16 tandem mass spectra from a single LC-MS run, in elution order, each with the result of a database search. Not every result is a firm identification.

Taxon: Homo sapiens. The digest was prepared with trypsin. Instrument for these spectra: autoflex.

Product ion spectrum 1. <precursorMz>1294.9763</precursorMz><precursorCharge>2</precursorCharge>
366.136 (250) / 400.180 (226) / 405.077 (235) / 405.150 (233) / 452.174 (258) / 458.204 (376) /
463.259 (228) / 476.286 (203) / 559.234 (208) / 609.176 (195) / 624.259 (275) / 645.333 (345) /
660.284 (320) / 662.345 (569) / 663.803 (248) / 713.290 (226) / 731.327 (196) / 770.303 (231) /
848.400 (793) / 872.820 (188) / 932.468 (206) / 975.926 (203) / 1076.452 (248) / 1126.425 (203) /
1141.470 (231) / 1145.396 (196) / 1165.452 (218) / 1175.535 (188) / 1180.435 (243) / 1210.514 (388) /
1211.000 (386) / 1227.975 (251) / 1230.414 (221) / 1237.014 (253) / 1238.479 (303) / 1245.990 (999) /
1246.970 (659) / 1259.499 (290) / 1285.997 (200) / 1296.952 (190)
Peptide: NQSGATTSS[Phospho]GDTES[Phospho]EEGEGETTVR
Chance of being right: 25%
Close rivals: NQSGATTS[Phospho]SGDTES[Phospho]EEGEGETTVR - 20%; NQSGATT[Phospho]SSGDTES[Phospho]EEGEGETTVR - 10%; NQSGATTSSGDT[Phospho]ES[Phospho]EEGEGETTVR - 10%
Interpreted peaks, assuming the first: y_4 476.286 | y_6 662.345 | y_8 848.400 | b_5 458.204 | b_7 660.284 | y_11-H3PO4 1175.535 | y_16-H3PO4++ 872.820 | p-H3PO4++ 1245.990 | p-H2O++ 1285.997

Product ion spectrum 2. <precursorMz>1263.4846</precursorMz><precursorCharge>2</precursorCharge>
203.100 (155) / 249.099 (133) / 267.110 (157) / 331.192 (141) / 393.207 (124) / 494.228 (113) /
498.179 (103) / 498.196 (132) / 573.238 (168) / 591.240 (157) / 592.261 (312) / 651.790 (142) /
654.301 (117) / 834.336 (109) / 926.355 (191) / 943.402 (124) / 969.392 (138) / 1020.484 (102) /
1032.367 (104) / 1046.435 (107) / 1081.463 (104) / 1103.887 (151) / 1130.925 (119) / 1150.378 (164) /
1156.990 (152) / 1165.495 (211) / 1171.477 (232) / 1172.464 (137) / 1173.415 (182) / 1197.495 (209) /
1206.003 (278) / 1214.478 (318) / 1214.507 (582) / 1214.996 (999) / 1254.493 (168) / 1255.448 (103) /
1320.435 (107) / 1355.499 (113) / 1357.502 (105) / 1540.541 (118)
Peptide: HEAPSS[Phospho]PISGQPC[Carbamidomethyl]GDDQNAS[Phospho]PSK
Chance of being right: 45%
Close rivals: HEAPS[Phospho]SPISGQPC[Carbamidomethyl]GDDQNAS[Phospho]PSK - 25%; HEAPSSPIS[Phospho]GQPC[Carbamidomethyl]GDDQNAS[Phospho]PSK - 15%
Interpreted peaks, assuming the first: y_3 331.192 | y_4 498.196 | y_8 926.355 | y_12 1355.499 | b_2 267.110 | b_11 1171.477 | y_9-H3PO4 943.402 | y_21-H3PO4++ 1081.463 | b_2-H2O 249.099 | p-H3PO4++ 1214.507 | p-H2O++ 1254.493

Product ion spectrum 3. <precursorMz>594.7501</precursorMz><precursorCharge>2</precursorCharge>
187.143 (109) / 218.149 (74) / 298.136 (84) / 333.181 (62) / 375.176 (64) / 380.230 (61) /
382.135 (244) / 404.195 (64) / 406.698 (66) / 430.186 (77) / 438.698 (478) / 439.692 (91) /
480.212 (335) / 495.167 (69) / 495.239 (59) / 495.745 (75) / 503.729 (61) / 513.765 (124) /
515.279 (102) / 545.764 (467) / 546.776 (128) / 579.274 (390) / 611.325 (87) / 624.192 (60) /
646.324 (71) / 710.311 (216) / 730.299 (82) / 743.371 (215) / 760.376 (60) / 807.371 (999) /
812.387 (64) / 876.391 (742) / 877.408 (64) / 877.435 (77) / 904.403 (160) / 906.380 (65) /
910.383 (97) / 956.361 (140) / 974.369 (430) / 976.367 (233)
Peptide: TIS[Phospho]PMVM[Oxidation]DAK
Chance of being right: 99%
Interpreted peaks: y_2 218.149 | y_3 333.181 | y_4 480.212 | y_5 579.274 | y_6 710.311 | y_7 807.371 | y_7++ 404.195 | y_8 974.369 | b_3 382.135 | y_5-CH4SO 515.279 | y_6-CH4SO 646.324 | y_7-CH4SO 743.371 | y_8-H3PO4 876.391 | y_8-H2O 956.361 | y_8-H3PO4++ 438.698 | y_9-H3PO4++ 495.239 | b_6-H3PO4 611.325 | a_2 187.143 | p-H3PO4++ 545.764 | internal-S[Phospho]PMV 495.167

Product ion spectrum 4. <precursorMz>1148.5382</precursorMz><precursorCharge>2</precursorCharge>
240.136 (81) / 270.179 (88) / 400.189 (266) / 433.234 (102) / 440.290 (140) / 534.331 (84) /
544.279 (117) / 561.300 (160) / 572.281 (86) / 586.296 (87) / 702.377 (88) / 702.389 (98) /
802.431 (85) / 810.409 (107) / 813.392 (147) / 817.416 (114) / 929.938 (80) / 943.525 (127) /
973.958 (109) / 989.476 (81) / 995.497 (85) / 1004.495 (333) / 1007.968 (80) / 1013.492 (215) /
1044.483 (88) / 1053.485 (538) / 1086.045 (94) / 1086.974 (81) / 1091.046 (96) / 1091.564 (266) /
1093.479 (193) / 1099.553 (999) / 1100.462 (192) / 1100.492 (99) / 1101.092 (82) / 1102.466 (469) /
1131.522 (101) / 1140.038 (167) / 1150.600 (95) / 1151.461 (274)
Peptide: RSSS[Phospho]PAELDLKDDLQQTQGK
Chance of being right: 65%
Close rivals: RSS[Phospho]SPAELDLKDDLQQTQGK - 10%; RS[Phospho]SSPAELDLKDDLQQTQGK - 10%
Interpreted peaks, assuming the first: y_4 433.234 | y_5 561.300 | y_7 802.431 | y_5-NH3 544.279 | y_10-NH3++ 572.281 | b_4-H3PO4 400.189 | b_8-H3PO4 810.409 | b_17-H2O++ 973.958 | p-H3PO4++ 1099.553 | p-NH3++ 1140.038

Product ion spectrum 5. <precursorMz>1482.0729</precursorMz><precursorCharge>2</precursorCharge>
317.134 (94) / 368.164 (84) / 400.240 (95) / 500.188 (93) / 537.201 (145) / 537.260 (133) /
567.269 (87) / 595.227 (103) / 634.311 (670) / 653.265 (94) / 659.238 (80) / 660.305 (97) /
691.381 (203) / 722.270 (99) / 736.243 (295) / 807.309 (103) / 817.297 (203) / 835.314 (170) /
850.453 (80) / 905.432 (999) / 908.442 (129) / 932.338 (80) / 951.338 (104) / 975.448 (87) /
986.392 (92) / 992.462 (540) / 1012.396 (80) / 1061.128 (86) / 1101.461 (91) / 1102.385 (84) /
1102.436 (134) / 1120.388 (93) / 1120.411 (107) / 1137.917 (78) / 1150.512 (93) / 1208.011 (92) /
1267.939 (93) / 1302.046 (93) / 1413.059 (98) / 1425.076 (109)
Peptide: SGSMEEDVDTS[Phospho]PGGDYYTSPSSPTSSSR
Chance of being right: 55%
Close rivals: SGSMEEDVDTSPGGDYYT[Phospho]SPSSPTSSSR - 10%; SGSMEEDVDT[Phospho]SPGGDYYTSPSSPTSSSR - 10%; SGSMEEDVDTSPGGDY[Phospho]YTSPSSPTSSSR - 5%
Interpreted peaks, assuming the first: y_5 537.260 | y_6 634.311 | y_9 905.432 | y_10 992.462 | b_7 736.243 | b_8 835.314 | y_10-NH3 975.448 | b_8-H2O 817.297 | b_9-H2O 932.338 | b_11-H3PO4 1120.411

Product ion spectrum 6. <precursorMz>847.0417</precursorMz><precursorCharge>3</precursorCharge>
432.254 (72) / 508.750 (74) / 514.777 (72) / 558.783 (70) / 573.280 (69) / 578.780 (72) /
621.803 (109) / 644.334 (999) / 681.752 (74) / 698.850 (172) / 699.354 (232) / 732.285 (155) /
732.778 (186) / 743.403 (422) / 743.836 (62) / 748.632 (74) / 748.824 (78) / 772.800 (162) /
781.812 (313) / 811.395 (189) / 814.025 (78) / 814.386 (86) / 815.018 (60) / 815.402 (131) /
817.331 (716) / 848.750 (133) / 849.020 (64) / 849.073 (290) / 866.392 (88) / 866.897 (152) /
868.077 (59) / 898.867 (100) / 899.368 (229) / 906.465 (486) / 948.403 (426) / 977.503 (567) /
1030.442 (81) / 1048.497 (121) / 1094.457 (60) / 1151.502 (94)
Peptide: THIQDNHDGTY[Phospho]TVAYVPDVTGR
Chance of being right: 85%
Interpreted peaks: y_4 432.254 | y_6 644.334 | y_7 743.403 | y_8 906.465 | y_9 977.503 | y_18++ 1030.442 | y_19++ 1094.457 | b_11++ 681.752 | b_12++ 732.285 | b_13++ 781.812 | b_14++ 817.331 | b_15++ 898.867 | b_16++ 948.403 | b_13-H2O++ 772.800 | p-H3PO4+++ 814.386

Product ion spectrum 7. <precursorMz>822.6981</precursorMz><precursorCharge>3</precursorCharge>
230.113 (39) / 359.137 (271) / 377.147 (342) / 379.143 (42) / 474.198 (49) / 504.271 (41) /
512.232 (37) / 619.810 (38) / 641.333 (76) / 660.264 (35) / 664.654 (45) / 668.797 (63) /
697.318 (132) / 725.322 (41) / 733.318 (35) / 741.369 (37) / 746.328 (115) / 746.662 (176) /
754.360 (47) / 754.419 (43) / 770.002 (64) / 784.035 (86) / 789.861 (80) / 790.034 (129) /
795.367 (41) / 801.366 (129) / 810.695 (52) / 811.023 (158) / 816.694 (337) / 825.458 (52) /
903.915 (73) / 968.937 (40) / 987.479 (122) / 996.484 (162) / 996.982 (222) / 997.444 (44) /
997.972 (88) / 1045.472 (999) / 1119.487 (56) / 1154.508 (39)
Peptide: GTAM[Oxidation]PGEEVLES[Phospho]SQEALHVTER
Chance of being right: 55%
Close rivals: GTAM[Oxidation]PGEEVLESS[Phospho]QEALHVTER - 45%
Interpreted peaks, assuming the first: y_4 504.271 | y_5 641.333 | y_6 754.419 | y_7 825.458 | y_11++ 668.797 | y_12++ 733.318 | y_13++ 789.861 | y_15++ 903.915 | y_18++ 1045.472 | y_19+++ 746.328 | y_20++ 1154.508 | y_20+++ 770.002 | b_3 230.113 | b_4 377.147 | b_5 474.198 | b_7 660.264 | y_11-H3PO4++ 619.810 | y_18-H3PO4++ 996.484 | b_4-H2O 359.137 | p-H3PO4+++ 790.034 | p-CH4SO+++ 801.366 | p-H2O+++ 816.694 | internal-PGEEV 512.232 | y_19+++ isotope 746.662 | y_18-H3PO4++ isotope 996.982

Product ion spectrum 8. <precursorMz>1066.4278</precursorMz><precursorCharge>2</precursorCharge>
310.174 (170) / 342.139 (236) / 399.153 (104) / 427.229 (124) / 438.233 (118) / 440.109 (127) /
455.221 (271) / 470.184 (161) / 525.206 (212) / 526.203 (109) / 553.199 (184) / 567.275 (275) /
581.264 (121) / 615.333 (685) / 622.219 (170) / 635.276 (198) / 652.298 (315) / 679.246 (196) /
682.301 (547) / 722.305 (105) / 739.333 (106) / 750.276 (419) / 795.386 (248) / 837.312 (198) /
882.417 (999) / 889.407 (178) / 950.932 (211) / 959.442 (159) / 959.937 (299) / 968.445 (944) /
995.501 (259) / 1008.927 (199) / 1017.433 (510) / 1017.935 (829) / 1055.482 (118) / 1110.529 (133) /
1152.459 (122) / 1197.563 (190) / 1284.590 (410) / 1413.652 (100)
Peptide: TGS[Phospho]NIS[Phospho]GASSDISLDEQYK
Chance of being right: 70%
Close rivals: T[Phospho]GSNIS[Phospho]GASSDISLDEQYK - 30%
Interpreted peaks, assuming the first: y_2 310.174 | y_3 438.233 | y_4 567.275 | y_5 682.301 | y_6 795.386 | y_7 882.417 | y_8 995.501 | y_9 1110.529 | y_10 1197.563 | y_11 1284.590 | b_5 553.199 | b_4-H3PO4 342.139 | b_5-H3PO4 455.221 | b_6-H3PO4 622.219 | b_7-H3PO4 679.246 | b_8-H3PO4 750.276 | b_9-H3PO4 837.312 | b_12-H3PO4 1152.459 | a_5 525.206 | p-H3PO4++ 1017.433 | p-H3PO4++ isotope 1017.935

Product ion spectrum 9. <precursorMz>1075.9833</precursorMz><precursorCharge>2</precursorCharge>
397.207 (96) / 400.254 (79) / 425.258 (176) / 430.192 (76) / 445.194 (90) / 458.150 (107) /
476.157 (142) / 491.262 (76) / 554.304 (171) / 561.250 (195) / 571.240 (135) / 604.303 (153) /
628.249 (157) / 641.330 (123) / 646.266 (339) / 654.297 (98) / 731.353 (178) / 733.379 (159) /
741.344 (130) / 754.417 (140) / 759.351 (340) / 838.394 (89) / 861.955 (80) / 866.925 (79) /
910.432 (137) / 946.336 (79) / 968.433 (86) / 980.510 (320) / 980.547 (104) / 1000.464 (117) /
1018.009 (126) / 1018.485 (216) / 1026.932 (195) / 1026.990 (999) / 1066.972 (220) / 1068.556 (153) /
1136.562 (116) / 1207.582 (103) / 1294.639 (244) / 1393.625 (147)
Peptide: SEDSGIGLSASS[Phospho]PELSEHLR
Chance of being right: 85%
Close rivals: SEDSGIGLSAS[Phospho]SPELSEHLR - 15%
Interpreted peaks, assuming the first: y_3 425.258 | y_4 554.304 | y_5 641.330 | y_6 754.417 | y_8 980.510 | y_15++ 838.394 | y_16++ 866.925 | y_17++ 910.432 | b_5 476.157 | b_7 646.266 | b_8 759.351 | y_10-H3PO4 1136.562 | y_11-H3PO4 1207.582 | y_11-H3PO4++ 604.303 | y_12-H3PO4 1294.639 | b_5-H2O 458.150 | b_6-H2O 571.240 | b_7-H2O 628.249 | b_8-H2O 741.344 | a_8 731.353 | p-H3PO4++ 1026.990 | p-H2O++ 1066.972

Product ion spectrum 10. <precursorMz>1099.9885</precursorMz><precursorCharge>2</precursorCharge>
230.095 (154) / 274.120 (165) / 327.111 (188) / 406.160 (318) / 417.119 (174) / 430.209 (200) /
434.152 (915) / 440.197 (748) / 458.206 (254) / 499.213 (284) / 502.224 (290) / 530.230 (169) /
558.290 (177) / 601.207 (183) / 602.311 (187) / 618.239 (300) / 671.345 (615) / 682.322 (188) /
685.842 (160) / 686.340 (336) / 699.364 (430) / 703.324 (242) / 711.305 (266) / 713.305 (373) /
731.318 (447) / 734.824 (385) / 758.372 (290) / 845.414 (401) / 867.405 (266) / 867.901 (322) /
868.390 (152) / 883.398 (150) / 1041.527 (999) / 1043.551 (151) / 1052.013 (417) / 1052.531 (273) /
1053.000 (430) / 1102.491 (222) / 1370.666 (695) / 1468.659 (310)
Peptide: C[Carbamidomethyl]IC[Carbamidomethyl]PSLPYS[Phospho]PVSSPQSSPR
Chance of being right: 90%
Interpreted peaks: y_6 671.345 | y_7 758.372 | y_8 845.414 | y_10 1041.527 | y_13 1468.659 | y_13++ 734.824 | y_16++ 883.398 | b_2 274.120 | b_3 434.152 | b_5 618.239 | b_6 731.318 | y_13-H3PO4 1370.666 | y_13-H3PO4++ 685.842 | b_6-H2O 713.305 | a_3 406.160 | a_6 703.324 | internal-IC[Carbamidomethyl]PS 458.206 | internal-PSLPY 558.290

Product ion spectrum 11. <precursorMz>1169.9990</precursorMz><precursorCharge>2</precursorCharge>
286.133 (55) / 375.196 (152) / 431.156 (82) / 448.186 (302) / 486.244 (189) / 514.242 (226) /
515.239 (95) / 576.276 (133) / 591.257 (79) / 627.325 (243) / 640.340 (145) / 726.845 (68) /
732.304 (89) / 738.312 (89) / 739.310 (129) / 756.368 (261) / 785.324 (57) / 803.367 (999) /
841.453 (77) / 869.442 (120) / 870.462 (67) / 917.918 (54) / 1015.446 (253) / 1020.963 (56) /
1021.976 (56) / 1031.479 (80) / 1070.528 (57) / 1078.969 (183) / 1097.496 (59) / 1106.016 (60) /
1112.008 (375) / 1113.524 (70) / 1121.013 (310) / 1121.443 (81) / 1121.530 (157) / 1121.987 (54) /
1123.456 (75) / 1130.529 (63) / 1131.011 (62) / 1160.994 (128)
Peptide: [Gln->pyro-Glu]-QAPPHIELSNSS[Phospho]PDPMAEAER
Chance of being right: 75%
Close rivals: [Gln->pyro-Glu]-QAPPHIELSNS[Phospho]SPDPMAEAER - 15%
Interpreted peaks, assuming the first: y_3 375.196 | y_7 803.367 | y_9 1015.446 | y_19++ 1078.969 | b_5 514.242 | b_6 627.325 | b_7 756.368 | b_8 869.442 | b_10 1070.528 | a_5 486.244 | a_8 841.453 | p-H3PO4++ 1121.013 | p-H2O++ 1160.994

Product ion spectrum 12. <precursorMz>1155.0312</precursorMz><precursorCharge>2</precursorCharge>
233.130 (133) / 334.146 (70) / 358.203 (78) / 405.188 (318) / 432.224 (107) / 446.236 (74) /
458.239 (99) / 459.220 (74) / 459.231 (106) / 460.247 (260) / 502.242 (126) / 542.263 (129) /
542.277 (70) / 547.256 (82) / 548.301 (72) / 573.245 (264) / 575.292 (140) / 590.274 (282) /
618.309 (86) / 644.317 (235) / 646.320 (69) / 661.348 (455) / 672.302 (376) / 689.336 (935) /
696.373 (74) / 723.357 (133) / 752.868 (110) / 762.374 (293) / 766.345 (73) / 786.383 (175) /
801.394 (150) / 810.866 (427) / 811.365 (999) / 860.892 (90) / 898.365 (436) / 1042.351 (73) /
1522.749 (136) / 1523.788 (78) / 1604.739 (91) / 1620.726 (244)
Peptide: FWAANVPPSEALQPSSS[Phospho]PSTR
Chance of being right: 60%
Close rivals: FWAANVPPSEALQPS[Phospho]SSPSTR - 15%; FWAANVPPSEALQPSS[Phospho]SPSTR - 15%
Interpreted peaks, assuming the first: y_4 460.247 | y_8 898.365 | y_15 1620.726 | y_15++ 810.866 | b_3 405.188 | b_5 590.274 | b_6 689.336 | b_7 786.383 | y_15-H3PO4 1522.749 | b_5-NH3 573.245 | b_6-NH3 672.302 | a_6 661.348

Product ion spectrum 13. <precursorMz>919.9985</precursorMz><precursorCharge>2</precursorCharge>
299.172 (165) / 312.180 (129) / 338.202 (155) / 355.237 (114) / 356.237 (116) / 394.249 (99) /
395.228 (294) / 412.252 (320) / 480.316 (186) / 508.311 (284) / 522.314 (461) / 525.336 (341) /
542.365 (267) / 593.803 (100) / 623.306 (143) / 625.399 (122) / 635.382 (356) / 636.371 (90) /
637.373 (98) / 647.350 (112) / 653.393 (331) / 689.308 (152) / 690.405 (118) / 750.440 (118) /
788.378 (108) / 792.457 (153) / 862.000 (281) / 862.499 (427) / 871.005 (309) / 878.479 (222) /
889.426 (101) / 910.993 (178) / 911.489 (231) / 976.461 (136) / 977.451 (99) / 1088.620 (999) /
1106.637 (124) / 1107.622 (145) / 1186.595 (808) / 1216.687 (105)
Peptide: QLLGLQPISTVS[Phospho]PLHR
Chance of being right: 99%
Interpreted peaks: y_2 312.180 | y_4 522.314 | y_5 689.308 | y_6 788.378 | y_7 889.426 | y_8 976.461 | y_10 1186.595 | y_10++ 593.803 | b_3 355.237 | b_4 412.252 | b_5 525.336 | b_6 653.393 | b_7 750.440 | y_6-H3PO4 690.405 | y_8-H3PO4 878.479 | y_10-H3PO4 1088.620 | y_11-H3PO4 1216.687 | b_3-NH3 338.202 | b_4-H2O 394.249 | b_4-NH3 395.228 | b_5-NH3 508.311 | b_6-H2O 635.382 | b_6-NH3 636.371 | a_6 625.399 | p-H3PO4++ 871.005 | p-H2O++ 910.993 | p-NH3++ 911.489 | internal-GLQ 299.172

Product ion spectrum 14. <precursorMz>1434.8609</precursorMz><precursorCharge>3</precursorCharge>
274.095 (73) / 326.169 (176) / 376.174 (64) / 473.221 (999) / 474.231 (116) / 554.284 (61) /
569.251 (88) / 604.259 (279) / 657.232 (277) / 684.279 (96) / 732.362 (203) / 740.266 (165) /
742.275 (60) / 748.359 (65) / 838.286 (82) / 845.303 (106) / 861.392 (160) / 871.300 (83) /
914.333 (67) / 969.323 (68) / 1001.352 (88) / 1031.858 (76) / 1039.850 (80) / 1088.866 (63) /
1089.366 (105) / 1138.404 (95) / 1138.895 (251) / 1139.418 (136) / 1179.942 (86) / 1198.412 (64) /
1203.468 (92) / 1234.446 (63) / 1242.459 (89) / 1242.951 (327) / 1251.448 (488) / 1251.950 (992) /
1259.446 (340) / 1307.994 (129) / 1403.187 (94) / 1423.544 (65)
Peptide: FSEMMNNM[Oxidation]GGDEDVDLPEVDGADDDSQDS[Phospho]DDEKMPDLE
Chance of being right: 50%
Close rivals: FSEMMNNM[Oxidation]GGDEDVDLPEVDGADDDS[Phospho]QDSDDEKMPDLE - 15%; FSEM[Oxidation]MNNMGGDEDVDLPEVDGADDDSQDS[Phospho]DDEKMPDLE - 10%; FSEMM[Oxidation]NNMGGDEDVDLPEVDGADDDSQDS[Phospho]DDEKMPDLE - 10%
Interpreted peaks, assuming the first: y_3 376.174 | y_4 473.221 | y_5 604.259 | y_6 732.362 | y_7 861.392 | y_19++ 1088.866 | y_20++ 1138.404 | y_22++ 1251.448 | y_23++ 1307.994 | b_6 740.266 | b_8 1001.352 | y_12-H2O++ 742.275 | y_22-H2O++ 1242.459 | y_22-NH3++ 1242.951 | y_26-H3PO4++ 1423.544 | internal-DLP 326.169 | internal-PEVDGA 569.251 | y_19++ isotope 1089.366 | y_22++ isotope 1251.950

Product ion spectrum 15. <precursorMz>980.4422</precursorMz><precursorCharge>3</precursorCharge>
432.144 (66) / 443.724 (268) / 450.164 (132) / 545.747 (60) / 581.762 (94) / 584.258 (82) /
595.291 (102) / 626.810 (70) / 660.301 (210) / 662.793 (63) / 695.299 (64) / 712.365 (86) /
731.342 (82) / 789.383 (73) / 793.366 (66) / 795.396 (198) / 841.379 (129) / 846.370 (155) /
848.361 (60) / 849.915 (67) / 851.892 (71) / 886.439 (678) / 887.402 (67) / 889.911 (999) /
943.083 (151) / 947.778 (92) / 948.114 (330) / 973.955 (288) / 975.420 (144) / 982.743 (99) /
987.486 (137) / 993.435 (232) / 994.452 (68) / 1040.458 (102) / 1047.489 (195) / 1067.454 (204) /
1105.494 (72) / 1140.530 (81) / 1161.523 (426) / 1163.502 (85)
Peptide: NM[Oxidation]TSPIADFPAPPPYSAVT[Phospho]PPPDAFSR
Chance of being right: 40%
Close rivals: NM[Oxidation]TSPIADFPAPPPY[Phospho]SAVTPPPDAFSR - 40%; NM[Oxidation]TSPIADFPAPPPYS[Phospho]AVTPPPDAFSR - 10%
Interpreted peaks, assuming the first: y_5 595.291 | y_7 789.383 | y_8 886.439 | y_8++ 443.724 | y_9 1067.454 | y_12++ 662.793 | y_15++ 841.379 | y_16++ 889.911 | y_18++ 973.955 | y_19++ 1047.489 | y_21++ 1140.530 | b_4 450.164 | b_6 660.301 | b_7 731.342 | b_8 846.370 | b_9 993.435 | b_11 1161.523 | b_9-H2O 975.420 | p-H3PO4+++ 947.778

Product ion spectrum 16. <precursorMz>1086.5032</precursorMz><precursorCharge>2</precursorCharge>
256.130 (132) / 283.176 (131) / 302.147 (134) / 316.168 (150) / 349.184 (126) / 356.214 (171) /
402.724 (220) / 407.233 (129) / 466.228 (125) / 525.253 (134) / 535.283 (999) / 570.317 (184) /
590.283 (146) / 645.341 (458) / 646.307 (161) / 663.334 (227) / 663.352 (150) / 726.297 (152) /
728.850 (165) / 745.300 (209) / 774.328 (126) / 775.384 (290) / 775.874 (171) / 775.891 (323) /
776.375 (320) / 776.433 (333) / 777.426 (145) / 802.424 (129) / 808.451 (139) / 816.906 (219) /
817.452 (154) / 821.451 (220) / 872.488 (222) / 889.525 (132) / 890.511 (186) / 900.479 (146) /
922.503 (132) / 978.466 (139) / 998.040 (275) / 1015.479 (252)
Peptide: [Acetyl]-AAASVT[Phospho]PPGS[Phospho]LELLQPGFSK
Chance of being right: 85%
Interpreted peaks: y_5 535.283 | y_6 663.352 | y_7 776.433 | y_8 889.525 | y_14++ 775.384 | b_3 256.130 | y_6-H2O 645.341 | y_6-NH3 646.307 | y_8-NH3 872.488 | y_15-H3PO4++ 816.906 | y_14++ isotope 775.891